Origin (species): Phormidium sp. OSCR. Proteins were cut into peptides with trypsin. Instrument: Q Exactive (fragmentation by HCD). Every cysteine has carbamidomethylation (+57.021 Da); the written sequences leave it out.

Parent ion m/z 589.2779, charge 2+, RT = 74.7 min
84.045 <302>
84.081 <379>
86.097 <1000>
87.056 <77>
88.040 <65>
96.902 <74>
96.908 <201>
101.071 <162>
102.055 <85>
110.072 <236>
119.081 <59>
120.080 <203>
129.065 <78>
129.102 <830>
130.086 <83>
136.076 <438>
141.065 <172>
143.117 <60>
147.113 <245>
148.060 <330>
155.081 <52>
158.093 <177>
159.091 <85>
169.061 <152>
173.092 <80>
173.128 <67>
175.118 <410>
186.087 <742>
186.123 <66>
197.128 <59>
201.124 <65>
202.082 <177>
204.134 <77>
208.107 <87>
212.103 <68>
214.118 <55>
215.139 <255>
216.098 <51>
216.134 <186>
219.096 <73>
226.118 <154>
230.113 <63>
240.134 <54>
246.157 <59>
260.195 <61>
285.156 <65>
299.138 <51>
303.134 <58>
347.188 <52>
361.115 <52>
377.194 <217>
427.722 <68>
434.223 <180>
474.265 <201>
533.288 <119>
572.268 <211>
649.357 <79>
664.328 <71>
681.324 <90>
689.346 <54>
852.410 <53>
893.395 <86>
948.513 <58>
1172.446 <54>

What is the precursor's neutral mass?
Mass (neutral) 1176.541 Da, computed as (m/z − 1.00728) × 2.

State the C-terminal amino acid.
Glutamate, written E.

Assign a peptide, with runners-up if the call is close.
ANVNDMVSKAE
Conf.: confident, 99%

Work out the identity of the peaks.
84.045 (imm. E-H2O) | 84.081 (imm. K-NH3) | 87.056 (imm. N) | 88.040 (imm. D) | 102.055 (imm. E) | 148.060 (y_1) | 158.093 (a_2) | 169.061 (b_2-NH3) | 186.087 (b_2) | 219.096 (y_2) | 285.156 (b_3) | 347.188 (y_3) | 434.223 (y_4) | 533.288 (y_5) | 664.328 (y_6) | 893.395 (y_8)

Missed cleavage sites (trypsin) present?
Yes, 1; the enzyme did not cut after K9.

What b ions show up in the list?
b2 and b3.

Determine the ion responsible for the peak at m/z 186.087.
Peak m/z 186.087 -> b_2: the first 2 residues (AN), charge 1+.

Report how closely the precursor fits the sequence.
theoretical_mz=589.2795; error=-2.7 ppm.